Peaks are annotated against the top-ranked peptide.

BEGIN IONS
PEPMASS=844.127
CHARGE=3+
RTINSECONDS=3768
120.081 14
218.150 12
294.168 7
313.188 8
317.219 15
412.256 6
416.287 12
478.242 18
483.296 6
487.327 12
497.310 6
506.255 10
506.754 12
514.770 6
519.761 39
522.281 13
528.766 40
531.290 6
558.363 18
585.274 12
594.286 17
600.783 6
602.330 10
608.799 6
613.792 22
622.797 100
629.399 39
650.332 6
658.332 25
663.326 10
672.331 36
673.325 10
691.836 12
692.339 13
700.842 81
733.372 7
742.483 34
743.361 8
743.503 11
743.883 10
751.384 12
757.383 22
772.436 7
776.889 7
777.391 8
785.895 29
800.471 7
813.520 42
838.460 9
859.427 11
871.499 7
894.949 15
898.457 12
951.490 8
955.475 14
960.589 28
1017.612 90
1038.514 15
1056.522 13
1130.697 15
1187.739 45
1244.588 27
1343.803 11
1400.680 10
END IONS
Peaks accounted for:
imm(F)	120.081
y2	218.150
b2	294.168
internal-AAAV	313.188
y3	317.219
y4	416.287
b9 2+	478.242
y5	487.327
b10-H2O 2+	519.761
b4	522.281
b10 2+	528.766
y6	558.363
b11-H2O 2+	585.274
b11 2+	594.286
b12-H2O 2+	613.792
b12 2+	622.797
y7	629.399
b6	650.332
b13-H2O 2+	663.326
b13 2+	672.331
b14-H2O 2+	691.836
b14-H2O 2+ 13C	692.339
b14 2+	700.842
b7-H2O	733.372
y8	742.483
b7	751.384
b15 2+	757.383
b16-H2O 2+	776.889
b16-H2O 2+ 13C	777.391
b16 2+	785.895
y9	813.520
b17 2+	859.427
b18 2+	894.949
b8	898.457
b19 2+	951.490
b9	955.475
y10	960.589
y11	1017.612
b10-H2O	1038.514
b10	1056.522
y12	1130.697
b12	1244.588
y15	1343.803
b14	1400.680
Best candidate: HRLDAGTFGTMGVGLGFAIAAAVVAK - 0.99
Modified residues: none; Monoisotopic mass: 2529.3526 Da; Bond coverage: 21 of 25; Neutral mass: 2529.359 Da

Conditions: Sample origin: Homo sapiens. Protein digestion was performed with trypsin. Fragmentation = HCD.